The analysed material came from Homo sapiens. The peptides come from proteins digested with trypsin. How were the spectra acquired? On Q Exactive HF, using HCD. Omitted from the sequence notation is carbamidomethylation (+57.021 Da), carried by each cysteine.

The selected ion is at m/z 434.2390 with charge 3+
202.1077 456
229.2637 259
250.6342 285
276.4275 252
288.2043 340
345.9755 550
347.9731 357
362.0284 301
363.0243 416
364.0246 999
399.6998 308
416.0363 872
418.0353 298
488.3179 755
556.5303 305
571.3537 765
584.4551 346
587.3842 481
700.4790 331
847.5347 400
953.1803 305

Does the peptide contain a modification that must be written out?
Yes. Mods: lactylation on K8.

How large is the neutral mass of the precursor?
(m/z − 1.00728) × 3 = 1299.695 Da.

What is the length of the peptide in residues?
Peptide length = 10 residues.

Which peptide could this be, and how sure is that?
* SNDHFIVK(lac)IR: 0.90

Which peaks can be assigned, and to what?
288.20: y2; 488.32: y3; 587.38: y4; 700.48: y5; 847.53: y6

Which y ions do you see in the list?
y2, y3, y4, y5 and y6.

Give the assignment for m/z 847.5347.
What appears at m/z 847.5347 is y6, namely the last 6 residues (FIVKIR), charge 1+.

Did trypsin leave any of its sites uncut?
There are none.

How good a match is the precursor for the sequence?
Calculated m/z: 434.2385; error: +1.3 ppm.